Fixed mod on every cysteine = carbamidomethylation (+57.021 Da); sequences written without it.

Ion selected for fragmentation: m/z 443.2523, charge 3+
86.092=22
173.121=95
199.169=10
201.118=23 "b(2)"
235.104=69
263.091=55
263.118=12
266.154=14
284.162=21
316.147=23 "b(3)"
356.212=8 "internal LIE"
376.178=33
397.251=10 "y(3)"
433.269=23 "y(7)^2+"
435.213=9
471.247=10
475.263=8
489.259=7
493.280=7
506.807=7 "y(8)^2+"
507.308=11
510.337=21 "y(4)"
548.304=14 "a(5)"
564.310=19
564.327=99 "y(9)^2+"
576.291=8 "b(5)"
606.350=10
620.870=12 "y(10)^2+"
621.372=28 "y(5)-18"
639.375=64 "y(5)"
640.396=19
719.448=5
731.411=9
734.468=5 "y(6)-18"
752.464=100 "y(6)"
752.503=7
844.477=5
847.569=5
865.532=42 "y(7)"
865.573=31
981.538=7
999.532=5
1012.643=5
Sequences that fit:
1. SLDFLIELLHK	firm
Modified residues: none | Theoretical neutral mass: 1326.7547 Da | Share of listed intensity explained: 49% | Bond coverage: 8 of 10 | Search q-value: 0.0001 | Species: Homo sapiens | Precursor neutral mass: 1326.735 Da

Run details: The specimen is from Homo sapiens. Recorded for this sample: strain: induced pluripotent stem cell line 606A1, passage 46; material: cell lysate. The digestion used trypsin. Tandem mass spectra were obtained on TripleTOF 5600.